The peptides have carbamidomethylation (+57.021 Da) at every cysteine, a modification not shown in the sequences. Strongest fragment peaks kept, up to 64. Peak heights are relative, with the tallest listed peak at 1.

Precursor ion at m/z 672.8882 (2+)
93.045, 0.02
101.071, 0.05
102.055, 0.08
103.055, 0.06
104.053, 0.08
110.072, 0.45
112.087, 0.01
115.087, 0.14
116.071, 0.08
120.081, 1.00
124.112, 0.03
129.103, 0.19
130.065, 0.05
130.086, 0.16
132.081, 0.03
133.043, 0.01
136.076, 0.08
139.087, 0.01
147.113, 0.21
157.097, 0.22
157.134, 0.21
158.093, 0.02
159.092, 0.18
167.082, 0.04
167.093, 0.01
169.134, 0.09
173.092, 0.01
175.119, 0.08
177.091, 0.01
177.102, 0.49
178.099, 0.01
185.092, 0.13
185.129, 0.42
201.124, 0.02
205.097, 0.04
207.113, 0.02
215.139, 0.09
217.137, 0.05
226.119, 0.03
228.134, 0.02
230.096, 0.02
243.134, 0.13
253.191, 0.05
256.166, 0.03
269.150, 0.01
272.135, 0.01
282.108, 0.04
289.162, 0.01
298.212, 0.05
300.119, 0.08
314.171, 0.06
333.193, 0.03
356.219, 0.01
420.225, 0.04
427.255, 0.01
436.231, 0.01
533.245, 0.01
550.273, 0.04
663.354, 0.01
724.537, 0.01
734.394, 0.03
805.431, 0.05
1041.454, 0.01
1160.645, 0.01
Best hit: IALELAAINFNR (prob. 99%)
PTMs: none | Monoisotopic mass: 1343.7561 Da | Error: +4.2 ppm | Intensity explained: 38% | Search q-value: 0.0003 | Organism: Vibrio anguillarum
Matched peaks: 120.081 (immonium F); 185.129 (b2+); 157.134 (a2+); 175.119 (y1+); 102.055 (immonium E); 314.171 (ALE internal); 805.431 (y7+); 298.212 (b3+); 550.273 (y4+); 256.166 (LAA internal); 734.394 (y6+); 158.093 (y1-NH3+); 112.087 (immonium R-NH3); 533.245 (y4-NH3+); 427.255 (b4+); 356.219 (LEL internal); 436.231 (y3+); 272.135 (y2-NH3+); 663.354 (y5+); 1160.645 (y10+); 289.162 (y2+)

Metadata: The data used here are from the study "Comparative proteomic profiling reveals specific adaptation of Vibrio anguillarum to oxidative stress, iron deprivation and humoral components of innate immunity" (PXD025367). The analysed material came from Vibrio anguillarum. Protein digestion was performed with trypsin. Spectra were recorded on Q Exactive using HCD fragmentation.